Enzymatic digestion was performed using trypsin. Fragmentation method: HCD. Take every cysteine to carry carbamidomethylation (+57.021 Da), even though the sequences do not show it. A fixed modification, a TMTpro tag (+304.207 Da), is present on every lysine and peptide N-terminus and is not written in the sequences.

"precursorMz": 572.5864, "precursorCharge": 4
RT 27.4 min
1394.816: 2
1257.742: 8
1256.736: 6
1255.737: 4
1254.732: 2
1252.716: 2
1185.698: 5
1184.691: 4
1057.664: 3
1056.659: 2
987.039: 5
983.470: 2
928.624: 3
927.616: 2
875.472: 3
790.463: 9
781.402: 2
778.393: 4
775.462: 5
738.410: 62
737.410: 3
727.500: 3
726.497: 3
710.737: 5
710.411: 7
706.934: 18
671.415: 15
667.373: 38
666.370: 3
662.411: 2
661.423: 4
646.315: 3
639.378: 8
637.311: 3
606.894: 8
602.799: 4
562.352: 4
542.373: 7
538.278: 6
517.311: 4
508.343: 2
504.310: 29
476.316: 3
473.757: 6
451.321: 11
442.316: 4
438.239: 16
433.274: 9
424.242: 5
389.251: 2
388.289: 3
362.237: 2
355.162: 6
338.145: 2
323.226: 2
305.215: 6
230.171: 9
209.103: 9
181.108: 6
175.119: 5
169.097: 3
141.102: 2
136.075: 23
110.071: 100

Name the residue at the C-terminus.
Lysine (K).

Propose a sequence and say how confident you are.
GAAYAHAEESIKK
Posterior probability: 99%
Other contenders: none

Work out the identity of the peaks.
110.071: imm(H), 136.075: imm(Y), 181.108: int(AH-CO), 209.103: int(AH), 305.215: whole tag, 338.145: int(HAE), 362.237: b1, 433.274: b2, 438.239: b6²⁺, 442.316: y2²⁺, 451.321: y1, 473.757: b7²⁺, 476.316: a3, 504.310: b3, 517.311: y8³⁺, 538.278: b8²⁺, 542.373: y4²⁺, 602.799: b9²⁺, 606.894: y5²⁺, 637.311: b10-H2O²⁺, 639.378: a4, 646.315: b10²⁺, 662.411: y6-H2O²⁺, 667.373: b4, 671.415: y6²⁺, 706.934: y7²⁺, 710.411: a5, 738.410: b5, 775.462: y8²⁺, 875.472: b6

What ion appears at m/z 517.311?
Assignment for m/z 517.311: y8³⁺, i.e. the last 8 residues (HAEESIKK), charge 3+.

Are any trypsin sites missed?
1: after K12.